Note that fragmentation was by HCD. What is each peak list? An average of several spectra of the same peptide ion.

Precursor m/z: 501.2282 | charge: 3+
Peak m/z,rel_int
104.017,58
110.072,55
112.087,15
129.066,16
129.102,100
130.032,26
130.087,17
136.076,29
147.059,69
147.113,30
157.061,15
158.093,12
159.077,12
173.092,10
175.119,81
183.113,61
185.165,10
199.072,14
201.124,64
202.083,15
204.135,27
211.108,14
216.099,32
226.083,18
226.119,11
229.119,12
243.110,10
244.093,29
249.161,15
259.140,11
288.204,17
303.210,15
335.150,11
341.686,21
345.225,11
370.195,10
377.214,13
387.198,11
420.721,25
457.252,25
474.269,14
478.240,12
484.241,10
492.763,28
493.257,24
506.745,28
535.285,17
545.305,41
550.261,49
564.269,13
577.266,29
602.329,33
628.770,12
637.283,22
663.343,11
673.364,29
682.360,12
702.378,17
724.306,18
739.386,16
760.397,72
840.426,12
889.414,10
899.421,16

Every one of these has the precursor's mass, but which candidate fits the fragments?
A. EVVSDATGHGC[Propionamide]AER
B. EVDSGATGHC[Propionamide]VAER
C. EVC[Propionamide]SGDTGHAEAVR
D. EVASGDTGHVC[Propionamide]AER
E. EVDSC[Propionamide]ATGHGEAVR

EVC[Propionamide]SGDTGHAEAVR (C).

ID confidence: secure
Peak labels:
m/z 175.119: y1
m/z 201.124: a2
m/z 110.072: imm H
m/z 550.261: y11^2
m/z 545.305: y5
m/z 506.745: y10^2
m/z 420.721: y8^2
m/z 637.283: y12^2
m/z 341.686: y6^2
m/z 739.386: y7
m/z 112.087: imm R-NH3
m/z 474.269: y4
m/z 211.108: b2-H2O
m/z 229.119: b2
m/z 158.093: y1-NH3
m/z 840.426: y8
m/z 628.770: y12-NH3^2
m/z 682.360: y6
m/z 345.225: y3
m/z 370.195: y7^2